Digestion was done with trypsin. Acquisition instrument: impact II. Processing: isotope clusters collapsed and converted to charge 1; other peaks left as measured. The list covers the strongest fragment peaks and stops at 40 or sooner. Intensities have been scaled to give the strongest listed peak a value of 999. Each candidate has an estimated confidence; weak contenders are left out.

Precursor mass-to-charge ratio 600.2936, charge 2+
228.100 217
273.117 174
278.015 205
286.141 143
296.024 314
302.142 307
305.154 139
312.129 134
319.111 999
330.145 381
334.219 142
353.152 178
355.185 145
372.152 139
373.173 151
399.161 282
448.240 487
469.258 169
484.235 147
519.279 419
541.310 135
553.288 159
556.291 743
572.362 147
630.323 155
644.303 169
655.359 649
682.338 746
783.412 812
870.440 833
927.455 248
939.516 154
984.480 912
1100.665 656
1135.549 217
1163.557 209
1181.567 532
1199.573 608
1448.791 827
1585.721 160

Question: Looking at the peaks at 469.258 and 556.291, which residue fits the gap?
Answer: The residue matching the gap of 87.033 is serine (S), residue mass 87.032.

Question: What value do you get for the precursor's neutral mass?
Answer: 1198.573 Da, obtained as 2 × (m/z − 1.00728).

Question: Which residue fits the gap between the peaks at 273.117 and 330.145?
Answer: Between the peaks lies a gap of 57.028, matching glycine (G), for which the residue mass is 57.021.

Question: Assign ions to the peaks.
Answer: 469.258: y3+ | 556.291: y4+ | 655.359: y5+ | 783.412: y7+ | 870.440: y8+ | 927.455: y9+ | 984.480: y10+ | 273.117: b4+ | 330.145: b5+ | 644.303: b9+ | 355.185: y6-NH3++ | 484.235: y10-NH3++ | 312.129: b5-H2O+ | 399.161: b6-H2O+ | 1199.573: parent+

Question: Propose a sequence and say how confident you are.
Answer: SGAGGSGAVSFFR - high